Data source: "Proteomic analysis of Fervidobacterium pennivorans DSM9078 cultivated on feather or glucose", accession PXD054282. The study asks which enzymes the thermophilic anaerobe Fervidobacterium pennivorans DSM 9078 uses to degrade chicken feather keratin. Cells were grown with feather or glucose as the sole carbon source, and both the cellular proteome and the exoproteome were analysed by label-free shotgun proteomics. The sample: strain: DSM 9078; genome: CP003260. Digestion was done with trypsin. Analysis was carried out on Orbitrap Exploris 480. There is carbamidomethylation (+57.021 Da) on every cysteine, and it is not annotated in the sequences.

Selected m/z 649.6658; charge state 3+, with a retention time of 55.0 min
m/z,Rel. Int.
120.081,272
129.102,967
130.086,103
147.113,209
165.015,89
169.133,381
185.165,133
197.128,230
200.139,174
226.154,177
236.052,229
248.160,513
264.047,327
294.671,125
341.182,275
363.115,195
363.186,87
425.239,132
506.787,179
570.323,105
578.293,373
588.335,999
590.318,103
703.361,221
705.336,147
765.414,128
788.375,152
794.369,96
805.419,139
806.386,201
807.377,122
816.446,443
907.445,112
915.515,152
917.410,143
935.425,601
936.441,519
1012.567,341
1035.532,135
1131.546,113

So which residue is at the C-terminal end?
Lysine, symbol K.

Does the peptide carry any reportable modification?
No, none.

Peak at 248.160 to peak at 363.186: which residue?
The separation is 115.026, consistent with aspartate (D) at residue mass 115.027.

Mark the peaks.
147.113 [y1]; 248.160 [y2]; 363.186 [y3]; 588.335 [y5]; 294.671 [y5²⁺]; 703.361 [y6]; 816.446 [y7]; 915.515 [y8]; 1012.567 [y9]; 506.787 [y9²⁺]; 705.336 [b6]; 806.386 [b7]; 935.425 [b8]; 1131.546 [b10]; 129.102 [y1-H2O]; 130.086 [y1-NH3]; 570.323 [y5-H2O]; 788.375 [b7-H2O]; 917.410 [b8-H2O]; 169.133 [int PV-CO]; 197.128 [int PV]; 226.154 [int PK]; 341.182 [int DPK]; 425.239 [int PVID]; 120.081 [F immonium]

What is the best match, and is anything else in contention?
AGFKWDTEPVIDPKDTK
Conf.: near certain

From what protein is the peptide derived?
ABC-type dipeptide transport system, periplasmic component (Ferpe_1462, H9UDD8), residues 402 to 418.

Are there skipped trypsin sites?
Missed after K4 and K14; count 2.